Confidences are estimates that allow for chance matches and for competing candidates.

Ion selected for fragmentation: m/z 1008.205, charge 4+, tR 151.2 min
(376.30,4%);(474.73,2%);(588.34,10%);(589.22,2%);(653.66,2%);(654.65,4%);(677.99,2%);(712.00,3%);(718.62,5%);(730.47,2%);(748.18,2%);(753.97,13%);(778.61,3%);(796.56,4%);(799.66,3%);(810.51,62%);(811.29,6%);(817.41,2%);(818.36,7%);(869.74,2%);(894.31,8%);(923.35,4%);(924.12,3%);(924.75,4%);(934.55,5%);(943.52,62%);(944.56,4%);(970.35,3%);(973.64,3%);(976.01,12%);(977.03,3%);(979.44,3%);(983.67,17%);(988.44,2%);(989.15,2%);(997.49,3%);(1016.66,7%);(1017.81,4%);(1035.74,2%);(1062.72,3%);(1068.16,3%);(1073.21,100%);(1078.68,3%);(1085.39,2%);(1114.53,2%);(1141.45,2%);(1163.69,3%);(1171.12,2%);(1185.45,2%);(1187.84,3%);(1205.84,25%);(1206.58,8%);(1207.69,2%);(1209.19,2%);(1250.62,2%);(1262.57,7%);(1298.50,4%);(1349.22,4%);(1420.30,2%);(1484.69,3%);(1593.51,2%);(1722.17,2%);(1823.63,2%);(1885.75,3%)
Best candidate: [+229.1629]-M[+15.9949]LPHAPGVQMQAIPEDAIPEES[+79.9663]GDEDEDDPDK[+229.1629] (confidence 65%) / [+229.1629]-MLPHAPGVQM[+15.9949]QAIPEDAIPEES[+79.9663]GDEDEDDPDK[+229.1629] (confidence 25%)
Source protein: Histone deacetylase 1 (HDAC1, Q13547) | Organism: Homo sapiens | Neutral mass: 4028.791 Da
Peak assignments for the first candidate: [(1073.21, "b18^2"), (810.51, "b13^2"), (943.52, "y14^2"), (1205.84, "y19^2"), (983.67, "p-H3PO4^4"), (753.97, "b12^2"), (588.34, "y3"), (894.31, "y14-H3PO4^2"), (1016.66, "b17^2"), (1262.57, "y20^2"), (818.36, "y5"), (376.30, "y1"), (1885.75, "y14"), (1484.69, "b25^2"), (589.22, "y3 M+1"), (1250.62, "b21^2")]

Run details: The sample material stems from Homo sapiens. Conditions of this sample: run type: fraction series; strain: Jurkat; material: cells; health: T-cell acute lymphoblastic leukemia cell line; time: 4 hours; tmt channels: vehicle (DMSO) x3, ALV1 1 µM, ALV2 1 µM; fraction: 24. Protein digestion was performed with trypsin. Note that the data were acquired on Orbitrap Fusion Lumos with CID fragmentation. Fragments were measured at unit resolution, so match them within 0.5 m/z.